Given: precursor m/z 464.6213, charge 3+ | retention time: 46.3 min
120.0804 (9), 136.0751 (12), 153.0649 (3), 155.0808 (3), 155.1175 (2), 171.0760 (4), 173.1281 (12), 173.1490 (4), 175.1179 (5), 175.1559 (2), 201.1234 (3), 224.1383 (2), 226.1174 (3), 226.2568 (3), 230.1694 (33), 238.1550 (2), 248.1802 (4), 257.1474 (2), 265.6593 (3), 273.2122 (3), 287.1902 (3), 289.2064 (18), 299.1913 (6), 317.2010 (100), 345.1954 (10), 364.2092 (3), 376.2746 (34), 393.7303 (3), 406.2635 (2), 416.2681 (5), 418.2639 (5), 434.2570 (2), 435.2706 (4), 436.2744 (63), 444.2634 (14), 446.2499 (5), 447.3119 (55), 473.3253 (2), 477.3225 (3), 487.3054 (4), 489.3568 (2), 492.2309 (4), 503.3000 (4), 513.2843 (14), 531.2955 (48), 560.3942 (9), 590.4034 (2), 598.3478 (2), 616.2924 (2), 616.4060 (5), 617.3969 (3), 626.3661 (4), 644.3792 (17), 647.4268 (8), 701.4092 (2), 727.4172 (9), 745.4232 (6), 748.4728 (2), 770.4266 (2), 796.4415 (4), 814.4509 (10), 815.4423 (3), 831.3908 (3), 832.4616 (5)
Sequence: (tmt)-DVSLTSLAK(tmt) [0.99]
Precursor mass error: -1.2 ppm | Explained intensity: 65% | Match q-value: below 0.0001 | From protein: Gem-associated protein 4 (GEMIN4, P57678) | Location: 299-307 | Taxon: Homo sapiens | Precursor neutral mass: 1390.842 Da
Ion assignments: 173.1281 is int. SL-CO, 201.1234 is int. SL, 230.1694 is intact tag, 317.2010 is a1, 345.1954 is b1, 376.2746 is y1, 416.2681 is a2, 444.2634 is b2, 447.3119 is y2, 503.3000 is a3, 513.2843 is b3-H2O, 531.2955 is b3, 560.3942 is y3, 626.3661 is b4-H2O, 644.3792 is b4, 647.4268 is y4, 727.4172 is b5-H2O, 745.4232 is b5, 748.4728 is y5, 814.4509 is b6-H2O, 832.4616 is b6

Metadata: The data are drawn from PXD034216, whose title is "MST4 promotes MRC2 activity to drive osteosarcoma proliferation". Organism: Homo sapiens. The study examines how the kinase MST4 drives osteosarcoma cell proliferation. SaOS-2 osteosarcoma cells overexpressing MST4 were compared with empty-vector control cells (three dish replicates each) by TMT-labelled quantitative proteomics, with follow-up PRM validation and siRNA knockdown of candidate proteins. Enzyme: trypsin. Which instrument and fragmentation? Orbitrap Fusion and HCD.